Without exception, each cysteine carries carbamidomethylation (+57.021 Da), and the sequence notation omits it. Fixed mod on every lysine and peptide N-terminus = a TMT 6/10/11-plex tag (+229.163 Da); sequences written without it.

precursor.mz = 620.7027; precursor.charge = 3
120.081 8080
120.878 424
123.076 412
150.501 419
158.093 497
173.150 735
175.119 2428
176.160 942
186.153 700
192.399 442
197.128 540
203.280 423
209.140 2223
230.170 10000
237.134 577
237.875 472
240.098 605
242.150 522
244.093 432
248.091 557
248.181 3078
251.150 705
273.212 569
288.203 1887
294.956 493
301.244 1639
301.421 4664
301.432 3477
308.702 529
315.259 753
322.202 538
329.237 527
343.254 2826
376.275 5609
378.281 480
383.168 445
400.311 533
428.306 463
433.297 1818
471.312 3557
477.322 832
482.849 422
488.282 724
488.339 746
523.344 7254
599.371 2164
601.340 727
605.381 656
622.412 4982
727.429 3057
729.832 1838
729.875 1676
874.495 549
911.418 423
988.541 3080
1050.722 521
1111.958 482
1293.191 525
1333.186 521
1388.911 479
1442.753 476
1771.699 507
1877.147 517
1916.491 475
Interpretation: LQQQFNLHVFK [high, 99%]
Modifications: only the fixed ones
Calculated monoisotopic mass: 1859.0823 Da
Intensity explained: 56%
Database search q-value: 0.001
From protein: Unconventional myosin-Va (Myo5c, E9Q1F5)
Location: 459-469
Organism: Mus musculus
Residues the ladder does not order: L7-H8
Peaks accounted for: 120.081 is Imm-F, 209.140 is internal-HV-CO, 230.170 is intact tag, 237.134 is internal-HV, 251.150 is internal-LH, 315.259 is a1+, 343.254 is b1+, 376.275 is y1+, 471.312 is b2+, 523.344 is y2+, 599.371 is b3+, 605.381 is y3-NH3+, 622.412 is y3+, 727.429 is b4+, 874.495 is b5+, 988.541 is b6+

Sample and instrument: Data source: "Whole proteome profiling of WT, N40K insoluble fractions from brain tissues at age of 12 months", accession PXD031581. The origin of the sample is Mus musculus. The sample: run type: fraction series; material: hippocampus; time: 12 months of age; extract: RIPA-insoluble fraction (8 M urea, 2% SDS); tmt mix: wild type and N40K transgenic; fraction: 33. The peptides come from proteins digested with trypsin. The peptide ions were fragmented by HCD; the mass spectrometer was Q Exactive HF.